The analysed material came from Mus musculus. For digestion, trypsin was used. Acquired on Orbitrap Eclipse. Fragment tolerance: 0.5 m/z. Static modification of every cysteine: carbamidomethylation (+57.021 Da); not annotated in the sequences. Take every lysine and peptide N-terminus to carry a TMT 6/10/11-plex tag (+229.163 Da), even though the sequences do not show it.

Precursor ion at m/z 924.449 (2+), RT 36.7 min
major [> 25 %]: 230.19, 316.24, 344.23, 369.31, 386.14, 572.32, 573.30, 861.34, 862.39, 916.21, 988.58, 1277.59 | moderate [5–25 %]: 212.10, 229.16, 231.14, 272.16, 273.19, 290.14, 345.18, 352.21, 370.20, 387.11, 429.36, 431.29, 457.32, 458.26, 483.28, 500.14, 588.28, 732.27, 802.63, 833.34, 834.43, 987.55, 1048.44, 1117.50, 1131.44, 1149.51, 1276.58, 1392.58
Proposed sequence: NLDCEWTLSNPNR
Confidence: almost certain, 99%
Formula: C75[13C]4H123N22[15N]O26S
Calculated mass: 1846.8835 Da
Share of listed intensity explained: 44%
Cleavages seen: 7 of 12
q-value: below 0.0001
Stretches of unproven order: W6-S9, P11-R13
Explained peaks: {"344.23": "b1", "572.32": "b3", "861.34": "b5", "386.14": "y3", "316.24": "a1", "573.30": "b3+i", "429.36": "a2", "500.14": "y4", "483.28": "y4-NH3", "457.32": "b2", "1276.58": "y10", "272.16": "y2-NH3", "732.27": "b4", "987.55": "y8", "1131.44": "b7-NH3", "833.34": "a5"}